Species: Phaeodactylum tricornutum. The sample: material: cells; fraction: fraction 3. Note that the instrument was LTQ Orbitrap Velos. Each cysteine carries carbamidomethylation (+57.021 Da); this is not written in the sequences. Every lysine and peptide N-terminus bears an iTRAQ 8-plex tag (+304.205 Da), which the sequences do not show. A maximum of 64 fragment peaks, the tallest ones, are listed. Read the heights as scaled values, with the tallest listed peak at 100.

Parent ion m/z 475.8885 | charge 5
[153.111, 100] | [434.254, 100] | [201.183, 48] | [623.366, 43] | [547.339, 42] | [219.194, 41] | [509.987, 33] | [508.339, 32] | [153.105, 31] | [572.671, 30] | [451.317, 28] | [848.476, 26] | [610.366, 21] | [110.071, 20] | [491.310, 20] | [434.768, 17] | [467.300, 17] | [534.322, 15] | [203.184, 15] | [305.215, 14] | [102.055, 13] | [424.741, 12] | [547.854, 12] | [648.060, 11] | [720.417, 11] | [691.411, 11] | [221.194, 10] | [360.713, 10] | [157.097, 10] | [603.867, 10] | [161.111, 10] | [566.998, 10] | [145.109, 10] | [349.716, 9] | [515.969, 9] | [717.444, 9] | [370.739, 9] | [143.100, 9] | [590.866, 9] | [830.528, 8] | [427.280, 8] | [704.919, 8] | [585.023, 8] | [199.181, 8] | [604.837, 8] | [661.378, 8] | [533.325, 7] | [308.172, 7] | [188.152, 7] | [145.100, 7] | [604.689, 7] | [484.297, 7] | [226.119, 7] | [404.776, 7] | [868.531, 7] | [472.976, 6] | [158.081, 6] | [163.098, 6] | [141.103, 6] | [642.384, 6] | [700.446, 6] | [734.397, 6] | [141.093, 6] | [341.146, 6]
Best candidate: ELLGIHKQPQDGK
ID confidence: near certain
Chemical formula: C85[13C]21H179N28[15N]3O29; Mass error: -1.7 ppm; Backbone bonds with an ion: 11 of 12; Neutral mass: 2374.406 Da; Residues the ladder does not order: P9-Q10
Peak assignments: 451.317 (y1+), 508.339 (y2+), 623.366 (y3+), 848.476 (y5+), 424.741 (y5++), 704.919 (y7++), 515.969 (y8+++), 572.671 (y10+++), 610.366 (y11+++), 648.060 (y12+++), 434.254 (b1+), 547.339 (b2+), 717.444 (b4+), 830.528 (b5+), 484.297 (b6++), 700.446 (b7++), 467.300 (b7+++), 509.987 (b8+++), 585.023 (b10+++), 491.310 (y2-NH3+), 734.397 (y4-NH3+), 226.119 (internal QP), 308.172 (internal GIH), 341.146 (internal PQD), 102.055 (immonium E), 110.071 (immonium H), 305.215 (whole tag)